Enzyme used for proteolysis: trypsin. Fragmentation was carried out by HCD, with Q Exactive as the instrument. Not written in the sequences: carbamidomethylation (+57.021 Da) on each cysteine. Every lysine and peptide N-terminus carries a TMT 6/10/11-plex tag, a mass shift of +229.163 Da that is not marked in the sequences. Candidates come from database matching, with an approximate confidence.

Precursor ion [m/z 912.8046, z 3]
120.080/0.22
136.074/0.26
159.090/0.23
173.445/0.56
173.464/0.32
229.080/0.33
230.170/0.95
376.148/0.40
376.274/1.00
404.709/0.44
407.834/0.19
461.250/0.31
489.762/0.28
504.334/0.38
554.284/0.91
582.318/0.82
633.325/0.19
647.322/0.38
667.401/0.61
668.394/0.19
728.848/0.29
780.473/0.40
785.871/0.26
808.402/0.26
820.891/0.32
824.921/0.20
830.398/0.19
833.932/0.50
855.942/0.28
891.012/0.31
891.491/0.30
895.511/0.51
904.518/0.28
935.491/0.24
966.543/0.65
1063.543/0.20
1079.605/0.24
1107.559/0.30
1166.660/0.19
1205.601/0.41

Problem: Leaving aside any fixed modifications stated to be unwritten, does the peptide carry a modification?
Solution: None to report.

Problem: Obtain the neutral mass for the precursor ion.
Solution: A neutral mass of 2735.392 Da follows from (m/z − 1.00728) × 3.

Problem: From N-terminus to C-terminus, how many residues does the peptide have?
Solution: 19 residues.

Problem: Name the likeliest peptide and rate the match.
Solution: NTHPELGEWYNSLADLYQK (firm, 99%)

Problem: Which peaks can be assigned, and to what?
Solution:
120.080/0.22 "?"
136.074/0.26 "immonium Y"
159.090/0.23 "immonium W"
173.445/0.56 "?"
173.464/0.32 "?"
229.080/0.33 "?"
230.170/0.95 "whole tag"
376.148/0.40 "?"
376.274/1.00 "y1"
404.709/0.44 "b5²⁺"
407.834/0.19 "?"
461.250/0.31 "b6²⁺"
489.762/0.28 "b7²⁺"
504.334/0.38 "y2"
554.284/0.91 "b8²⁺"
582.318/0.82 "b3"
633.325/0.19 "?"
647.322/0.38 "b9²⁺"
667.401/0.61 "y3"
668.394/0.19 "?"
728.848/0.29 "b10²⁺"
780.473/0.40 "y4"
785.871/0.26 "b11²⁺"
808.402/0.26 "b5"
820.891/0.32 "b12-NH3²⁺"
824.921/0.20 "?"
830.398/0.19 "?"
833.932/0.50 "?"
855.942/0.28 "?"
891.012/0.31 "?"
891.491/0.30 "?"
895.511/0.51 "y5"
904.518/0.28 "?"
935.491/0.24 "?"
966.543/0.65 "y6"
1063.543/0.20 "?"
1079.605/0.24 "?"
1107.559/0.30 "b8"
1166.660/0.19 "y8"
1205.601/0.41 "?"

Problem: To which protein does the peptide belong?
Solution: 26S proteasome non-ATPase regulatory subunit 13 homolog A (RPN9A, Q8RWF0), residues 12 to 30; it is shared, with other genes numbering 1.

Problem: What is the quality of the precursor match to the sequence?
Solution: Calculated m/z 912.8060 implies an error of -1.5 ppm.

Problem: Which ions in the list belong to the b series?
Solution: b3, b5, b6, b7, b8, b9, b10 and b11.